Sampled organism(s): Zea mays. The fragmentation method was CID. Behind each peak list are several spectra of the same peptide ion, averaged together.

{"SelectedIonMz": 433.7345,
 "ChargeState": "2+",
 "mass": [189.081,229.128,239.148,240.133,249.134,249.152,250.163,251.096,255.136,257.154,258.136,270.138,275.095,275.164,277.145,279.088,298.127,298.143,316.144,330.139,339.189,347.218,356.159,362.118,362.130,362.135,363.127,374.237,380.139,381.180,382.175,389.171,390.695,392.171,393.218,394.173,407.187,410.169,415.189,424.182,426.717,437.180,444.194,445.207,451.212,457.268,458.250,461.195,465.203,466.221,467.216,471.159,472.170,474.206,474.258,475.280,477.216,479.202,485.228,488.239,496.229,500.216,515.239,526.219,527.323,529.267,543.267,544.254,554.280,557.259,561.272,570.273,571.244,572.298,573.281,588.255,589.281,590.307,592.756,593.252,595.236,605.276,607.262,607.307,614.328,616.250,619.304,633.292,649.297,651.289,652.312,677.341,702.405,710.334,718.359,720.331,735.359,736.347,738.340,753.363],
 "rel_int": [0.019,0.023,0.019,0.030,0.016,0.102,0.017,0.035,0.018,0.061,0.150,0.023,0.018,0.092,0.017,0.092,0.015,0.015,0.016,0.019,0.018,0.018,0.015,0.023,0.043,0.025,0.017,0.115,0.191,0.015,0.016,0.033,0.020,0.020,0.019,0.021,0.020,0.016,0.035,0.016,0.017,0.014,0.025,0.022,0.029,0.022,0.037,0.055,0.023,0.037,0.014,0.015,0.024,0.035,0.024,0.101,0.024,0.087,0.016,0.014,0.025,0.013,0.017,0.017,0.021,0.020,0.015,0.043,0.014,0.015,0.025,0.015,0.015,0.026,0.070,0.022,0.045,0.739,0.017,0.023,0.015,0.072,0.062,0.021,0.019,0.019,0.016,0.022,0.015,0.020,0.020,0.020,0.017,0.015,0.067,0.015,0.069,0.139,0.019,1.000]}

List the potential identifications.
#1 IYDTVQK (prob. 99%)

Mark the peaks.
229.13 → y4-H2O 2+
249.15 → a2
251.10 → int(YD-CO)
257.15 → y2-H2O
258.14 → y2-NH3
275.16 → y2
277.15 → b2
279.09 → int(YD)
316.14 → int(DTV)
362.13 → int(YDT-H2O)
363.13 → int(YDT-H2O) M+1
374.24 → y3
380.14 → int(YDT)
392.17 → b3
444.19 → int(DTVQ)
457.27 → y4-H2O
458.25 → y4-NH3
475.28 → y4
479.20 → int(YDTV)
572.30 → y5-H2O
573.28 → y5-NH3
590.31 → y5
720.33 → b6
735.36 → y6-H2O
736.35 → y6-NH3
753.36 → y6

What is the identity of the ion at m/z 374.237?
The identity of the m/z 374.237 peak is y3: the last 3 residues (VQK), charge 1+.

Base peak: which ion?
The identity of the m/z 753.363 peak is y6: the last 6 residues (YDTVQK), charge 1+.